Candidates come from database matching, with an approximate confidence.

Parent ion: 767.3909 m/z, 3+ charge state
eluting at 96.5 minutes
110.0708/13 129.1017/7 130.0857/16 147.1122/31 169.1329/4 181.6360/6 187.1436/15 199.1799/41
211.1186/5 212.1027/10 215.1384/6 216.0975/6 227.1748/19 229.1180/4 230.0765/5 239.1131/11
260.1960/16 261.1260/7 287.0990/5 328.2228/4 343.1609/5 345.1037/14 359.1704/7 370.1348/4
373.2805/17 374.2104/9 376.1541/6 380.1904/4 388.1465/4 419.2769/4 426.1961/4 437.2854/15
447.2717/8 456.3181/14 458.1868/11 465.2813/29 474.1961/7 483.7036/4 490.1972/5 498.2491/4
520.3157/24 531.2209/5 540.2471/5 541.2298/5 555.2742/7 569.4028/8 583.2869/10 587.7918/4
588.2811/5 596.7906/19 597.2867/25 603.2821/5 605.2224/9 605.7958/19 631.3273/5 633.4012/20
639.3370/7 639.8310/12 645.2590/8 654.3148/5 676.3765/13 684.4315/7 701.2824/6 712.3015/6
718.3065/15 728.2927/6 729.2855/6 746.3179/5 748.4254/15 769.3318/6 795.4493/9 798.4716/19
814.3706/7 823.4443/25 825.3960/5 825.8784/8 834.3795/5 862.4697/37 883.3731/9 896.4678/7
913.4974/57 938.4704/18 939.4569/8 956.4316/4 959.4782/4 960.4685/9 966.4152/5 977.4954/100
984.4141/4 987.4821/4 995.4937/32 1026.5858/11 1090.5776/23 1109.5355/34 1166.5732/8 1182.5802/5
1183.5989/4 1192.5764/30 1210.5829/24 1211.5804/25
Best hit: IITHPNFN(+0.98)GNTLDNDIM(+15.99)LIK [99%]
Modifications: deamidation on N8 and oxidation on M17 | Elemental formula: C101H162N26O33S | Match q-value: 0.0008 | Protein: Trypsin (P00761) | Position in protein: 78-97 | Taxon: Sus scrofa
Ion assignments: 977.4954 (y8), 913.4974 (y8-CH4SO), 199.1799 (a2), 862.4697 (y7), 1109.5355 (b10), 995.4937 (b9), 147.1122 (y1), 1192.5764 (b11-H2O), 465.2813 (b4), 1211.5804 (b11 M+1), 823.4443 (b7), 597.2867 (b11-NH3++), 1210.5829 (b11), 520.3157 (y4), 1090.5776 (y9), 633.4012 (y5), 596.7906 (b11-H2O++), 227.1748 (b2), 798.4716 (y7-CH4SO), 605.7958 (b11++), 938.4704 (b8), 373.2805 (y3), 130.0857 (y1-NH3), 260.1960 (y2), 748.4254 (y6), 187.1436 (y3++), 437.2854 (a4), 345.1037 (int. DND), 456.3181 (y4-CH4SO), 110.0708 (immonium H), 676.3765 (b6), 1026.5858 (y9-CH4SO), 458.1868 (int. LDND), 239.1131 (int. TH), 212.1027 (int. PN), 960.4685 (y8-NH3), 795.4493 (a7), 374.2104 (int. IM(+15.99)L), 645.2590 (int. PNFN(+0.98)GN), 569.4028 (y5-CH4SO), 825.8784 (b15-NH3++), 447.2717 (b4-H2O), 474.1961 (int. PNFN(+0.98)), 129.1017 (y1-H2O), 261.1260 (int. IM(+15.99)), 359.1704 (int. PNF), 684.4315 (y6-CH4SO), 555.2742 (b10++), 376.1541 (int. DIM(+15.99)), 216.0975 (int. NT), 215.1384 (int. IT), 490.1972 (int. NDIM(+15.99)), 834.3795 (b15++), 230.0765 (int. DN), 211.1186 (int. TH-CO), 1182.5802 (a11), 531.2209 (int. PNFN(+0.98)G), 343.1609 (int. LDN), 287.0990 (int. N(+0.98)GN), 959.4782 (y8-H2O), 229.1180 (int. LD), 498.2491 (b9++), 388.1465 (int. N(+0.98)GNT), 328.2228 (b3)

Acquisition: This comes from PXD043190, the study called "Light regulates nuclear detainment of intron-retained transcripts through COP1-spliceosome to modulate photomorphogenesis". The specimen is from Arabidopsis thaliana. Experimental condition: genotype: DCS3 overexpression (HA tag); treatment: immunoprecipitation bait DCS3 (HA tag). The protein sample was treated with trypsin for digestion. The instrument was Orbitrap Fusion, and the fragmentation method was HCD.